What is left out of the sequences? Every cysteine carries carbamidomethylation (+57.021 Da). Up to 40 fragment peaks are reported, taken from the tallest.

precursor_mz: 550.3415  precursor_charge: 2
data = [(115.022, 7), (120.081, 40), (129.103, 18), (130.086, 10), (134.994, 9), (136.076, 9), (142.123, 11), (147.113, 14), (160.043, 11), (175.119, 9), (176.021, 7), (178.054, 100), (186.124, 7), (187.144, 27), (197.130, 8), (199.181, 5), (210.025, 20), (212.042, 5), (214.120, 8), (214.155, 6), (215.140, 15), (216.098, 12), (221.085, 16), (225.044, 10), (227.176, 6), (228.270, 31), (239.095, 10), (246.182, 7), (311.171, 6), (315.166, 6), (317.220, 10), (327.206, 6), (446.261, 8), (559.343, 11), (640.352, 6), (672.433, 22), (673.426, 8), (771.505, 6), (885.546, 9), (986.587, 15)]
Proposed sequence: ITNVLLEAVK - 0.99
Mods: none | Chemical formula: C50H90N12O15 | Mass error: +3.3 ppm | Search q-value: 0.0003 | Observed mass: 1098.668 Da | Order not fixed by the main ion series: none
Matched peaks: 129.103 y1-H2O, 130.086 y1-NH3, 147.113 y1, 187.144 a2, 197.130 b2-H2O, 215.140 b2, 246.182 y2, 311.171 b3-H2O, 315.166 int(TNV), 317.220 y3, 327.206 int(NVL), 446.261 y4, 559.343 y5, 672.433 y6, 771.505 y7, 885.546 y8, 986.587 y9

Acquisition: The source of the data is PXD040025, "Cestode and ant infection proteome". This sample is of Temnothorax nylanderi origin. Digestion: trypsin. The measurements used Q Exactive HF as the mass spectrometer and HCD for fragmentation.